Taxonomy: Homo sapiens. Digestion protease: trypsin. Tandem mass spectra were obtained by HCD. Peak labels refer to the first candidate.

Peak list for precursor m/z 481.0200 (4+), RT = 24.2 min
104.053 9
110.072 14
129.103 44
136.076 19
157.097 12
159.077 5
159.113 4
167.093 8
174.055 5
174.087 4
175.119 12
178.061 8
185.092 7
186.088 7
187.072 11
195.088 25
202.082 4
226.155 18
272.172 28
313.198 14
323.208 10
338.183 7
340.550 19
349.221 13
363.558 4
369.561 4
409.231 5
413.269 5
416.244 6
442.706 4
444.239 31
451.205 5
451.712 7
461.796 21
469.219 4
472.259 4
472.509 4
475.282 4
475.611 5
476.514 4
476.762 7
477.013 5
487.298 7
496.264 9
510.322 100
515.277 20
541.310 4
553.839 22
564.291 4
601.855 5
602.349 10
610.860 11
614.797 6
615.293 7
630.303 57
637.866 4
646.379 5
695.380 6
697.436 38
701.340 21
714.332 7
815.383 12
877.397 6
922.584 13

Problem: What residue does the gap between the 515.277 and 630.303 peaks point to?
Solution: They sit 115.026 apart, and that matches aspartate (D) (residue mass 115.027).

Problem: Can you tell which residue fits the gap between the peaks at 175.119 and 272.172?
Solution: The spacing comes out at 97.053. That corresponds to proline (P), residue mass 97.053.

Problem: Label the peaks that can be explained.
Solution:
- y1 +R, 175.119
- y2 +P, 272.172
- y4 +SK, 487.298
- y6 +PL, 697.436
- y6^2, 349.221
- y7^2 +K, 413.269
- y8 +P, 922.584
- y8^2, 461.796
- y9^2 +P, 510.322
- y9^3, 340.550
- y10^2 +S, 553.839
- y10^3, 369.561
- y11^2 +N, 610.860
- y12^2 +A, 646.379
- b3 +RVG, 313.198
- b4 +M, 444.239
- b5 +A, 515.277
- b6 +D, 630.303
- b7 +A, 701.340
- b8 +N, 815.383
- b9^2 +S, 451.712
- y11-H2O^2, 601.855
- y11-NH3^2, 602.349
- y12-NH3^2, 637.866
- y13-NH3^2, 695.380
- b9-H2O^2, 442.706
- a4, 416.244
- prec-H2O^4, 476.514
- prec-NH3^4, 476.762
- int VG-CO, 129.103
- int VG, 157.097
- int AD-CO, 159.077
- int NS-CO, 174.087
- int SP, 185.092
- int AN, 186.088
- int AD, 187.072
- int NS, 202.082
- int PK, 226.155
- int PPK, 323.208
- M immonium, 104.053
- prec-NH3^4 13C, 477.013

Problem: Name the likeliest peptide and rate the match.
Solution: RVGMADANSPPKPLSKPR
Confidence: 90%
Alternatives: none found